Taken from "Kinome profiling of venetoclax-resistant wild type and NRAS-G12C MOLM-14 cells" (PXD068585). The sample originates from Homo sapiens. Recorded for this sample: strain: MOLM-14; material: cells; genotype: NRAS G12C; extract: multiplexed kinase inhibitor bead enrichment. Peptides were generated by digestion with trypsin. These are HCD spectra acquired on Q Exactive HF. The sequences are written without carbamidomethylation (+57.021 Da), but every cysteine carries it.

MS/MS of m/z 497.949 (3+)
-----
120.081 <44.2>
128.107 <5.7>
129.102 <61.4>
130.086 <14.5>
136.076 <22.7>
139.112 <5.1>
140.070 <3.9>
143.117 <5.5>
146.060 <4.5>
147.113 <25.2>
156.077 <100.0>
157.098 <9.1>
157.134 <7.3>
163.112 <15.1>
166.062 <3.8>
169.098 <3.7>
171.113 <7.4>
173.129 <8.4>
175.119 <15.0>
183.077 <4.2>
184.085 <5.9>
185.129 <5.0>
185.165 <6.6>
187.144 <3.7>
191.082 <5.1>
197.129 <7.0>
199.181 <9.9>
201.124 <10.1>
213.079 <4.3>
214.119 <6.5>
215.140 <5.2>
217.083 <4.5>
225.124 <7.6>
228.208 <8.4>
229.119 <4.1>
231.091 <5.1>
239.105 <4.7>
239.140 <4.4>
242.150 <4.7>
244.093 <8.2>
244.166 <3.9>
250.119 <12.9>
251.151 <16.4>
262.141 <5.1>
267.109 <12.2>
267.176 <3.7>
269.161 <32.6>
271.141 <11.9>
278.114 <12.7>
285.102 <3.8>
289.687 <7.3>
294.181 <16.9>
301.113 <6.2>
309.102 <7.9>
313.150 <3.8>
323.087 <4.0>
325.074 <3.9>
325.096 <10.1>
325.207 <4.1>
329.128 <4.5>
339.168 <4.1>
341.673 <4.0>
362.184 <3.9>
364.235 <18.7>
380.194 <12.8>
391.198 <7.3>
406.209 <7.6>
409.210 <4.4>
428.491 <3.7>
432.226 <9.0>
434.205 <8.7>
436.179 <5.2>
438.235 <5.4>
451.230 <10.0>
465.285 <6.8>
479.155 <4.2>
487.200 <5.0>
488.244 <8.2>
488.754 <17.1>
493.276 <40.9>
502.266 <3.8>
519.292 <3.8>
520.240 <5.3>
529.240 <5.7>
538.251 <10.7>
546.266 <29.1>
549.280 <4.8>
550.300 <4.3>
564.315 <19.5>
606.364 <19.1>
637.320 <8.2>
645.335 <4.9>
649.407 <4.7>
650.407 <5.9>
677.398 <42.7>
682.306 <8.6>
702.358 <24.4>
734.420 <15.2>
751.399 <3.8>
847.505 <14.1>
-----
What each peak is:
156.08	y1
677.40	b6
493.28	b4
269.16	y2
546.27	y4
702.36	y6
136.08	imm(Y)
606.36	b5
364.24	b3
251.15	y2-H2O
847.51	b8
380.19	int. LHE
271.14	int. GVN
451.23	int. HEIA
199.18	a2
432.23	y3
434.21	int. GVNY
391.20	int. NYL
465.29	a4
529.24	y4-NH3
645.34	y5
242.15	int. ALG
649.41	a6
362.18	int. LHE-H2O
Top hit: ILHEIALGVNYLH (99%)
Chemical formula: C70H110N18O18
Monoisotopic mass: 1490.8245 Da
Intensity explained: 42%
Backbone bonds with an ion: 10 of 12
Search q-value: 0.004
Source protein: Receptor-interacting serine/threonine-protein kinase 2 (RIPK2, O43353)
Neutral mass: 1490.825 Da
Cleavage: one end was not made by the enzyme
Stretches of unproven order: I1-H3